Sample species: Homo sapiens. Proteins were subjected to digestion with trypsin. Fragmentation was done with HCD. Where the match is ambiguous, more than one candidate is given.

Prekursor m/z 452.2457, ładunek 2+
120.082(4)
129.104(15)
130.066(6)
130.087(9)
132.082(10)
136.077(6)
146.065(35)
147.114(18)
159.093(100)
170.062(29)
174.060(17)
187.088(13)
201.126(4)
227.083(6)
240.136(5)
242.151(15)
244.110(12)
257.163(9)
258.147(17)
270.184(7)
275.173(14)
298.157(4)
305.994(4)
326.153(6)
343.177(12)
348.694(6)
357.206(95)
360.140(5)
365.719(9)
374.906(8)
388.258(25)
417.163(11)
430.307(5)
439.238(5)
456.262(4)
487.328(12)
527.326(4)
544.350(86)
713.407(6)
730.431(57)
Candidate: (+42.01)-MWGVLQK 99%
Modified residues: acetylation on the N-terminus
Precursor mass error: +9.3 ppm
Share of listed intensity explained: 83%
Bond coverage: 6 of 6
From protein: Zinc finger protein Pegasus (IKZF5, Q9H5V7)
Protein positions: 178-184
Organism: Homo sapiens
Precursor neutral mass: 902.477 Da
Order not fixed by the main ion series: none
Assignments: 147.114 y1 +K | 275.173 y2 +Q | 388.258 y3 +L | 487.328 y4 +V | 544.350 y5 +G | 730.431 y6 +W | 365.719 y6 2+ | 174.060 b1 +(+42.01)-M | 360.140 b2 +W | 417.163 b3 +G | 129.104 y1-H2O | 130.087 y1-NH3 | 257.163 y2-H2O | 258.147 y2-NH3 | 527.326 y5-NH3 | 713.407 y6-NH3 | 357.206 y6-NH3 2+ | 146.065 a1 | 242.151 internal-LQ | 244.110 internal-WG | 270.184 internal-GVL | 343.177 internal-WGV | 456.262 internal-WGVL | 159.093 Imm-W